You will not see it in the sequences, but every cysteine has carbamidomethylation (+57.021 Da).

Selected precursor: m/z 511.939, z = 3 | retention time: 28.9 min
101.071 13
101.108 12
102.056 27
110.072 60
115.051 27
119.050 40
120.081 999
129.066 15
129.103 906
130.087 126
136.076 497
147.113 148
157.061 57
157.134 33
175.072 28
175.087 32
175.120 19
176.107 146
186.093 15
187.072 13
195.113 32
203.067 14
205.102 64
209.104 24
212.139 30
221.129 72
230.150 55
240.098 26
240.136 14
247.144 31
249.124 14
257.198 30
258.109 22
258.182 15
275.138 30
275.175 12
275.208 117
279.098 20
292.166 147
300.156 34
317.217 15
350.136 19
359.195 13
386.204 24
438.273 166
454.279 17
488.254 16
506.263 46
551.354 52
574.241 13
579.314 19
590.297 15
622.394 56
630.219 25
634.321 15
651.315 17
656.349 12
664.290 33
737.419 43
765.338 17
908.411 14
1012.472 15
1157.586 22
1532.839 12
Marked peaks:
147.113 → y1
275.208 → y2
438.273 → y3
551.354 → y4
622.394 → y5
737.419 → y6
1157.586 → y9
249.124 → b2
506.263 → b4
634.321 → b5
129.103 → y1-18
130.087 → y1-17
257.198 → y2-18
258.182 → y2-17
488.254 → b4-18
221.129 → a2
187.072 → internal-DA
212.139 → internal-TK-18
230.150 → internal-TK
240.098 → internal-EQ-18
258.109 → internal-EQ
279.098 → internal-YD
292.166 → internal-YK
300.156 → internal-DAI
350.136 → internal-YDA
359.195 → internal-TKE
386.204 → internal-KEQ
101.071 → immonium Q
101.108 → immonium K
102.056 → immonium E
120.081 → immonium F
136.076 → immonium Y
Shortlist:
1. FTKEQYDAIYKK (very strong, 99%)
PTMs: none
Molecular formula: C72H108N16O21
Intensity explained: 81%
Bonds covered: 10 of 11
Precursor neutral mass: 1532.795 Da
Residues whose order the peaks leave open: F1-T2

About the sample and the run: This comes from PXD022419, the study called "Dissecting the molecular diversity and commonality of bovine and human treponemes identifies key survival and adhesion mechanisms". Sample details: material: cell pellet. Digestion: trypsin. The instrument in this experiment was Q Exactive.